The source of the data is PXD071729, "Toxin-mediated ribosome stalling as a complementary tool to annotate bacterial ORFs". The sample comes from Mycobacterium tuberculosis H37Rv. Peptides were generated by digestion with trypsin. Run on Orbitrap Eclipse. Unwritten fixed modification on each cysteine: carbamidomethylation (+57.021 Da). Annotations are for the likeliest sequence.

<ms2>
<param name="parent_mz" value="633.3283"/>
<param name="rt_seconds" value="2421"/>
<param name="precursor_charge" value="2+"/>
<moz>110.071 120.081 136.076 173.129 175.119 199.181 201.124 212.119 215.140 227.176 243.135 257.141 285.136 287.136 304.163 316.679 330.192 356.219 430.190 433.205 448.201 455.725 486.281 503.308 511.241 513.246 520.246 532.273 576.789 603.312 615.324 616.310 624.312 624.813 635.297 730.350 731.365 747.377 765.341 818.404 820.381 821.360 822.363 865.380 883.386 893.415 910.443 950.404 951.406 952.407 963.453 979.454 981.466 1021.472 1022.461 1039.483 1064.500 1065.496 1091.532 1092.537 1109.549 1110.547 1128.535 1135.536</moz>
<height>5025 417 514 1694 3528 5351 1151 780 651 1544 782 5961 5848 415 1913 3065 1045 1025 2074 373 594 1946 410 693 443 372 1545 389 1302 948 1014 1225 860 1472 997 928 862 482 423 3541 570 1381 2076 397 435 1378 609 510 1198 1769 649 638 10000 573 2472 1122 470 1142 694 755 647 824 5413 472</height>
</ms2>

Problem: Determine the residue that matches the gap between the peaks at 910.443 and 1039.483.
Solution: Gap 129.040: glutamate (E), residue mass 129.043.

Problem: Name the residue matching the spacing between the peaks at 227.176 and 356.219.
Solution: The step is 129.043; glutamate (E) has residue mass 129.043 and matches it.

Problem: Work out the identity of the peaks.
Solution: 136.076 imm(Y); 175.119 y1; 199.181 a2; 227.176 b2; 316.679 y5++; 356.219 b3; 455.725 y7++; 486.281 y4-NH3; 503.308 y4; 511.241 y8-H2O++; 520.246 y8++; 576.789 y9++; 615.324 y5-NH3; 624.813 p-NH3++; 730.350 y6-NH3; 747.377 y6; 893.415 y7-NH3; 910.443 y7; 1021.472 y8-H2O; 1022.461 y8-NH3; 1039.483 y8; 1091.532 b9; 1092.537 b9 M+1; 1135.536 y9-NH3

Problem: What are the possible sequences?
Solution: LIEYDETARR
Estimated confidence: 0.99
Another precursor seems to contribute: HFYSQAVEER (2+), giving 285.136 b2; 304.163 y2; 433.205 y3; 448.201 b3; 532.273 y4; 603.312 y5; 818.404 y7; 981.466 y8; 1128.535 y9